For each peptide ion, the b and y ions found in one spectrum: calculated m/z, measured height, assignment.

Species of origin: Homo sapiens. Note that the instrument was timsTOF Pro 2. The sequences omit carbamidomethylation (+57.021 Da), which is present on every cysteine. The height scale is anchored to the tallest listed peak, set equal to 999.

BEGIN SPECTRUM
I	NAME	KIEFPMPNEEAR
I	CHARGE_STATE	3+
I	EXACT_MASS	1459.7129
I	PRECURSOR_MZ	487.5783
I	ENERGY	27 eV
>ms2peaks
246.156 : 62 y2
358.172 : 188 y6 2+
371.229 : 106 b3
375.199 : 75 y3
504.241 : 69 y4
518.297 : 361 b4
608.289 : 64 b10 2+
615.350 : 99 b5
618.284 : 230 y5
715.337 : 999 y6
746.391 : 232 b6
843.443 : 42 b7
846.377 : 70 y7
943.430 : 34 y8
957.486 : 57 b8
END SPECTRUM

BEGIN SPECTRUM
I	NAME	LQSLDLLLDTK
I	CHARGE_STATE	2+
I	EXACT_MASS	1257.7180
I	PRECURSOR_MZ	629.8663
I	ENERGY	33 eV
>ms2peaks
242.150 : 258 b2
248.160 : 191 y2
329.182 : 706 b3
363.187 : 297 y3
442.266 : 195 b4
476.271 : 324 y4
557.293 : 215 b5
589.356 : 172 y5
702.440 : 300 y6
817.467 : 261 y7
896.545 : 148 b8
930.551 : 359 y8
1011.572 : 195 b9
1017.583 : 999 y9
1145.641 : 156 y10
END SPECTRUM

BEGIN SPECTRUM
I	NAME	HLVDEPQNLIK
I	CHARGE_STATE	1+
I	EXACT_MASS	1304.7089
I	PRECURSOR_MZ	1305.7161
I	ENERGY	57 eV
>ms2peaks
594.288 : 189 b5
691.341 : 219 b6
712.435 : 999 y6
819.400 : 502 b7
841.478 : 396 y7
933.442 : 254 b8
956.505 : 266 y8
1046.526 : 65 b9
1055.573 : 65 y9
1159.611 : 325 b10
1168.657 : 213 y10
END SPECTRUM

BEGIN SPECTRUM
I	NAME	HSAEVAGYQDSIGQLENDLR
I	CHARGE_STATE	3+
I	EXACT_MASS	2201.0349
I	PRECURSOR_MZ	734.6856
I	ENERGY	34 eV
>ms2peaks
225.098 : 113 b2
288.203 : 76 y2
298.145 : 40 b6 2+
326.656 : 146 b7 2+
380.203 : 131 y6 2+
403.230 : 98 y3
408.188 : 451 b8 2+
425.178 : 139 b4
444.233 : 204 y7 2+
472.217 : 264 b9 2+
472.743 : 161 y8 2+
517.273 : 324 y4
524.246 : 461 b5
529.285 : 118 y9 2+
529.731 : 242 b10 2+
572.801 : 98 y10 2+
573.247 : 159 b11 2+
595.283 : 299 b6
629.789 : 206 b12 2+
630.315 : 81 y11 2+
646.315 : 705 y5
652.305 : 448 b7
658.299 : 128 b13 2+
694.344 : 144 y12 2+
722.329 : 70 b14 2+
759.400 : 587 y6
775.876 : 68 y13 2+
778.871 : 156 b15 2+
804.387 : 105 y14 2+
815.368 : 461 b8
839.905 : 96 y15 2+
843.392 : 115 b16 2+
887.458 : 284 y7
889.439 : 37 y16 2+
943.427 : 131 b9
944.480 : 999 y8
957.927 : 96 b18 2+
1057.564 : 166 y9
1058.454 : 149 b10
1144.596 : 161 y10
1145.486 : 193 b11
1258.570 : 106 b12
1259.623 : 163 y11
1315.591 : 41 b13
1387.681 : 86 y12
1443.650 : 65 b14
END SPECTRUM

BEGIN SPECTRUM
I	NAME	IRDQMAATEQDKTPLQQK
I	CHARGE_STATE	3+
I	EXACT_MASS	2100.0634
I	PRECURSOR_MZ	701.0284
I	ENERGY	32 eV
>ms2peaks
275.171 : 578 y2
358.181 : 880 b6 2+
403.230 : 440 y3
421.758 : 798 y7 2+
516.314 : 211 y4
543.301 : 779 y9 2+
613.367 : 733 y5
630.288 : 513 b11 2+
644.318 : 458 b5
658.346 : 568 y11 2+
693.865 : 513 y12 2+
694.335 : 504 b12 2+
714.414 : 367 y6
715.356 : 706 b6
744.859 : 504 b13 2+
786.393 : 449 b7
793.386 : 541 b14 2+
842.509 : 422 y7
849.928 : 999 b15 2+
887.440 : 92 b8
913.957 : 944 b16 2+
916.446 : 367 y16 2+
957.536 : 403 y8
1016.483 : 779 b9
1085.595 : 92 y9
1144.542 : 623 b10
1214.638 : 330 y10
1259.568 : 211 b11
1387.663 : 724 b12
END SPECTRUM

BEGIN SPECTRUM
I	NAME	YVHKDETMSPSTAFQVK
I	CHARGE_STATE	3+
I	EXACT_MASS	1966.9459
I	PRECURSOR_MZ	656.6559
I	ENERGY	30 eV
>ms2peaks
246.181 : 373 y2
263.139 : 287 b2
400.198 : 110 b3
437.209 : 583 b7 2+
439.243 : 430 y8 2+
482.759 : 440 y9 2+
502.729 : 961 b8 2+
521.308 : 210 y4
546.245 : 636 b9 2+
548.279 : 244 y10 2+
592.345 : 425 y5
594.771 : 325 b10 2+
638.287 : 258 b11 2+
643.320 : 167 b5
693.393 : 550 y6
724.330 : 306 b13 2+
772.362 : 225 b6
780.425 : 555 y7
784.885 : 469 y14 2+
797.864 : 62 b14 2+
853.414 : 387 y15 2+
861.893 : 354 b15 2+
873.410 : 325 b7
877.478 : 999 y8
902.949 : 287 y16 2+
911.427 : 440 b16 2+
964.510 : 359 y9
1004.451 : 215 b8
1091.483 : 296 b9
1095.550 : 196 y10
1376.615 : 258 b12
END SPECTRUM

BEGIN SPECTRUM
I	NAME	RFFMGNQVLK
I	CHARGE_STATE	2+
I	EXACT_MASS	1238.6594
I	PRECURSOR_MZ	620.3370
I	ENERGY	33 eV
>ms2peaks
260.197 : 478 y2
359.265 : 221 y3
451.245 : 564 b3
582.286 : 385 b4
601.367 : 485 y5
639.307 : 414 b5
658.388 : 407 y6
753.350 : 314 b6
789.429 : 178 y7
881.409 : 500 b7
936.497 : 157 y8
980.477 : 999 b8
1093.561 : 214 b9
END SPECTRUM

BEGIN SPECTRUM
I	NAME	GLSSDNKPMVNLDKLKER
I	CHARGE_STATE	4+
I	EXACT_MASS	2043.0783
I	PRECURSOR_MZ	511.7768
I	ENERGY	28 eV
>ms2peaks
337.221 : 219 y5 2+
394.735 : 110 y6 2+
432.257 : 171 y3
451.277 : 228 y7 2+
460.204 : 213 b5
508.298 : 250 y8 2+
545.341 : 399 y4
557.833 : 366 y9 2+
572.277 : 140 b11 2+
623.353 : 350 y10 2+
628.819 : 149 b12 2+
671.879 : 999 y11 2+
673.436 : 311 y5
702.342 : 265 b7
735.927 : 265 y12 2+
750.380 : 177 b14 2+
788.462 : 189 y6
792.948 : 265 y13 2+
850.462 : 222 y14 2+
901.547 : 295 y7
1015.589 : 116 y8
1114.658 : 76 y9
END SPECTRUM

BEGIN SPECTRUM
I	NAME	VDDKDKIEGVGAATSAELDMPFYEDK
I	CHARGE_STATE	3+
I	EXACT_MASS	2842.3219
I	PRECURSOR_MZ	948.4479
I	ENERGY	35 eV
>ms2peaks
262.140 : 675 y2
391.182 : 526 y3
550.285 : 999 b10 2+
554.246 : 561 y4
573.251 : 587 b5
614.314 : 570 b12 2+
649.833 : 938 b13 2+
700.357 : 561 b14 2+
701.314 : 359 y5
701.346 : 342 b6
743.873 : 394 b15 2+
779.391 : 824 b16 2+
798.367 : 587 y6
808.861 : 587 y14 2+
814.430 : 657 b7
843.913 : 377 b17 2+
900.455 : 500 b18 2+
929.407 : 447 y7
943.473 : 596 b8
957.968 : 973 b19 2+
1023.488 : 272 b20 2+
1044.434 : 245 y8
1157.518 : 280 y9
1227.081 : 114 b23 2+
1286.561 : 368 y10
1291.602 : 403 b24 2+
1298.659 : 447 b13
1357.598 : 210 y11
1399.706 : 377 b14
END SPECTRUM

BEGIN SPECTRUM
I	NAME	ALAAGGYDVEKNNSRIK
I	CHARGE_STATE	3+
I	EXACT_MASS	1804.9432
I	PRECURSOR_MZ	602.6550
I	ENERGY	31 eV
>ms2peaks
256.166 : 83 b3
260.197 : 51 y2
327.203 : 65 b4
416.298 : 48 y3
430.259 : 108 y7 2+
441.246 : 41 b6
544.315 : 105 y9 2+
601.828 : 74 y10 2+
617.373 : 20 y5
683.360 : 66 y11 2+
711.870 : 110 y12 2+
719.336 : 63 b8
731.416 : 119 y6
740.381 : 514 y13 2+
775.900 : 372 y14 2+
811.418 : 999 y15 2+
859.511 : 60 y7
867.960 : 66 y16 2+
988.553 : 24 y8
1087.622 : 10 y9
1202.649 : 49 y10
1365.712 : 10 y11
1479.755 : 11 y13
END SPECTRUM